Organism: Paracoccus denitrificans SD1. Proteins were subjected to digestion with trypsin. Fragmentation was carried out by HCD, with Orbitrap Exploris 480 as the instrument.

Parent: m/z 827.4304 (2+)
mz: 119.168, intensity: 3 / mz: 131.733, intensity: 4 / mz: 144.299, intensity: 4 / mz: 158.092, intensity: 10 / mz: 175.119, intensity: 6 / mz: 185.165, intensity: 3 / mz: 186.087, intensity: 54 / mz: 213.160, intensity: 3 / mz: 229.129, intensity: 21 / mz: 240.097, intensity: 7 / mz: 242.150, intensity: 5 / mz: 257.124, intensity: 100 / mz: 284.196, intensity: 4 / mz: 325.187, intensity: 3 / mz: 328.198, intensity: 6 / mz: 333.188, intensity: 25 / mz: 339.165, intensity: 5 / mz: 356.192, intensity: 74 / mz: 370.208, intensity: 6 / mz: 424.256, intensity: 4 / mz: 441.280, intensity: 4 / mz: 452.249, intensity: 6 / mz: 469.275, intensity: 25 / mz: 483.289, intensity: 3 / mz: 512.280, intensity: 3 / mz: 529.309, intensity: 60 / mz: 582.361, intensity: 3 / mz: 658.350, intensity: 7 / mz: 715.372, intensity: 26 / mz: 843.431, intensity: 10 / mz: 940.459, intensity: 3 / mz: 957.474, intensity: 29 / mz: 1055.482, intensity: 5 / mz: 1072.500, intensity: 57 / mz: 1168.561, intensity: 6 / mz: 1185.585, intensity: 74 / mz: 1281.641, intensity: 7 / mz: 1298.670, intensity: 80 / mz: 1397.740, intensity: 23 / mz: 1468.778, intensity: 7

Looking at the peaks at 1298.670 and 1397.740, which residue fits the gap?
The residue mass of valine (V) is 99.068, which matches the gap of 99.070.

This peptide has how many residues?
16 amino acid residues.

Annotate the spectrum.
175.119	y1 +R
333.188	y3 +GT
529.309	y5 +PV
658.350	y6 +E
715.372	y7 +G
843.431	y8 +Q
957.474	y9 +N
1072.500	y10 +N(deam)
1185.585	y11 +L
1298.670	y12 +I
1397.740	y13 +V
1468.778	y14 +A
186.087	b2 +NA
257.124	b3 +A
356.192	b4 +V
469.275	b5 +I
582.361	b6 +L
512.280	y5-NH3
1055.482	y10-NH3
1168.561	y11-NH3
1281.641	y12-NH3
240.097	b3-NH3
339.165	b4-NH3
452.249	b5-NH3
158.092	a2
229.129	a3
328.198	a4
441.280	a5
185.165	internal VI-CO
213.160	internal VI
242.150	internal AAV
284.196	internal AVI

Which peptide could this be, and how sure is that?
NAAVILN(deam)NQGEPVGTR
Match confidence: 99%

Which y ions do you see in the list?
y1, y3, y5, y6, y7, y8, y9, y10, y11, y12, y13 and y14.

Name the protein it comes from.
Large ribosomal subunit protein uL14 (rplN, A1B037), residues 82 to 97.